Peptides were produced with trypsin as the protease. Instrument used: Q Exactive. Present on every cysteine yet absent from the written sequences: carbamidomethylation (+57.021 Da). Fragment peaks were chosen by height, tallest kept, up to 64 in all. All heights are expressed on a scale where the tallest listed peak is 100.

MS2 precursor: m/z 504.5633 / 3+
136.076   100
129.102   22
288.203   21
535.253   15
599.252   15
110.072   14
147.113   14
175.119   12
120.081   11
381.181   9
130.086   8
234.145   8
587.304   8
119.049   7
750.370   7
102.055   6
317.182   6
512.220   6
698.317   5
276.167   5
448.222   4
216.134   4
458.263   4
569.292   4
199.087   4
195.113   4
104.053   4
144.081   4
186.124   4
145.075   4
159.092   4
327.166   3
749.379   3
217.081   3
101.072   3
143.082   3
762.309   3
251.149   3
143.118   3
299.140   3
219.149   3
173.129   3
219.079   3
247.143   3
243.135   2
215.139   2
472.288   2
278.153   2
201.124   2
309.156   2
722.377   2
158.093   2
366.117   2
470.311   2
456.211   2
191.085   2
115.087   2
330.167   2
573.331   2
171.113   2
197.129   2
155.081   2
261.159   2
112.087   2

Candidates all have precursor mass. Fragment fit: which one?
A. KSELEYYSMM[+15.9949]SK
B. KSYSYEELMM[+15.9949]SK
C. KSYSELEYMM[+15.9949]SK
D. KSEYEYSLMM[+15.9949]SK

KSELEYYSMM[+15.9949]SK, option A.

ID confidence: 90%
Runners-up: KSELEYYSM[+15.9949]MSK, probability 5%
Explained peaks, taking the likeliest candidate:
102.055 → imm E
104.053 → imm M
129.102 → y1-H2O
130.086 → y1-NH3
136.076 → imm Y
147.113 → y1
191.085 → internal-SM-CO
215.139 → internal-EL-CO
216.134 → b2
217.081 → internal-SE
219.079 → internal-SM
234.145 → y2
243.135 → internal-EL
317.182 → a3
327.166 → b3-H2O
330.167 → internal-SEL
366.117 → internal-SMM[+15.9949]
381.181 → y3
448.222 → y4-CH4SO
458.263 → b4
512.220 → y4
535.253 → y5-CH4SO
569.292 → b5-H2O
587.304 → b5
599.252 → y5
698.317 → y6-CH4SO
722.377 → a6
750.370 → b6
762.309 → y6